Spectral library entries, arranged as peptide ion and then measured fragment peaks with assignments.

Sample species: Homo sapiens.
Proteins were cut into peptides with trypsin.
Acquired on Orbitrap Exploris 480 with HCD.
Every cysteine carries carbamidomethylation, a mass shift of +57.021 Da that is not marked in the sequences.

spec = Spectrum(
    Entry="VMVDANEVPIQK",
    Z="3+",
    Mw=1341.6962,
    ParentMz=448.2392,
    mz=[120.08, 129.10, 130.05, 130.09, 136.08, 147.11, 155.12, 175.12, 183.11, 183.15, 187.07, 200.14, 201.12, 203.12, 211.14, 215.10, 228.13, 231.12, 239.15, 240.13, 242.15, 243.16, 244.09, 244.17, 255.15, 257.16, 258.14, 272.17, 275.17, 286.14, 301.11, 306.12, 315.13, 339.20, 341.22, 346.14, 362.03, 366.72, 385.25, 388.26, 400.19, 417.18, 430.16, 440.26, 441.26, 445.21, 485.31, 498.34, 512.20, 516.25, 522.29, 529.23, 553.34, 554.35, 584.38, 613.26, 667.43, 670.38, 698.46, 725.46, 732.43, 759.34, 769.49, 797.48],
    int=[3, 7, 2, 4, 15, 7, 10, 5, 2, 14, 2, 2, 2, 14, 7, 2, 7, 12, 4, 4, 3, 8, 4, 3, 3, 11, 17, 3, 11, 4, 2, 3, 3, 9, 2, 3, 4, 5, 2, 4, 2, 5, 4, 4, 5, 3, 45, 2, 2, 3, 5, 5, 2, 5, 3, 2, 4, 3, 9, 2, 4, 5, 100, 3],
    annotation=["", "y1-H2O", "", "y1-NH3", "", "y1", "", "", "", "", "", "", "", "a2", "", "", "", "b2", "", "", "", "y4(2+)", "", "", "", "y2-H2O", "y2-NH3", "", "y2", "int(VDA)", "int(DAN)", "", "int(ANE)", "int(PIQ)", "", "int(MVD)", "", "", "", "y3", "int(VDAN)", "int(MVDA)", "int(DANE)", "", "", "b4", "y4", "", "", "b5", "", "", "", "", "y5", "b6-NH3", "", "", "", "", "", "b7", "", ""]
)
Probability correct: 99%

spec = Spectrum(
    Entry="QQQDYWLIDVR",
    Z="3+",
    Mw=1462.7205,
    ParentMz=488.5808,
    mz=[113.06, 120.08, 130.07, 133.09, 136.08, 159.09, 175.12, 187.09, 199.18, 239.11, 240.10, 243.12, 244.09, 251.65, 257.13, 257.16, 274.19, 279.09, 291.12, 309.13, 337.13, 355.14, 366.36, 367.17, 368.16, 389.21, 395.17, 407.16, 413.18, 471.22, 482.20, 483.19, 500.21, 502.30, 549.47, 615.38, 645.26, 663.27, 801.46, 909.47],
    int=[11, 6, 18, 6, 27, 81, 12, 9, 5, 6, 7, 7, 6, 5, 6, 7, 100, 8, 6, 14, 15, 11, 4, 12, 7, 22, 7, 5, 13, 7, 12, 17, 5, 35, 4, 32, 9, 9, 5, 5],
    annotation=["", "", "", "", "immonium Y", "immonium W", "y1", "", "", "b2-H2O", "b2-NH3", "", "int(QD)", "y4(2+)", "b2", "y2-NH3", "y2", "", "", "", "", "", "", "b3-H2O", "b3-NH3", "y3", "", "", "", "", "b4-H2O", "b4-NH3", "b4", "y4", "", "y5", "b5-H2O", "b5", "y6", ""]
)
Probability correct: 99%